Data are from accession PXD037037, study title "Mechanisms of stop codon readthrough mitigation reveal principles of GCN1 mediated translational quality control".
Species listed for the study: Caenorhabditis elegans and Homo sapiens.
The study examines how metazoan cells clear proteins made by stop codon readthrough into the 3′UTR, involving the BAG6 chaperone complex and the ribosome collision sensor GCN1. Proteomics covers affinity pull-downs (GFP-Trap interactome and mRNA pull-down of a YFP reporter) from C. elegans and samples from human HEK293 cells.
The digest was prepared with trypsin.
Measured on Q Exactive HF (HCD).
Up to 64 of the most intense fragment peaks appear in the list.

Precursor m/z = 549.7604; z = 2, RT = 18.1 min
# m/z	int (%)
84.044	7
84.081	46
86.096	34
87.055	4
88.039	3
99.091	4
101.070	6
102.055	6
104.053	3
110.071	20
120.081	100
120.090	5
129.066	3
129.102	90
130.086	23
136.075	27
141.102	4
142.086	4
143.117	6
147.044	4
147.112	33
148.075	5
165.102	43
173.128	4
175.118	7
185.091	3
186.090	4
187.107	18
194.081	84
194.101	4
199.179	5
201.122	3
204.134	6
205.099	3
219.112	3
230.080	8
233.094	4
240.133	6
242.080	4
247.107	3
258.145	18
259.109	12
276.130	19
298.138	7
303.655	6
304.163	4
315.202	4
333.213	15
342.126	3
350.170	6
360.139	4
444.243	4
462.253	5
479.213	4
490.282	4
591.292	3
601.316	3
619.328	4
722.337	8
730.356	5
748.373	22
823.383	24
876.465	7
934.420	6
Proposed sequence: FQTMEEK[Carboxymethyl]K
Probability: 75%
Measured neutral mass: 1097.506 Da
Peak annotations:
mz,ion
84.044,E-H2O immonium
84.081,K-NH3 immonium
101.070,Q immonium
102.055,E immonium
104.053,M immonium
120.081,F immonium
129.102,y1-H2O
130.086,y1-NH3
147.112,y1
259.109,b2-NH3
276.130,b2
315.202,y2-H2O
333.213,y2
444.243,y3-H2O
462.253,y3
591.292,y4
722.337,y5
823.383,y6
934.420,y7-NH3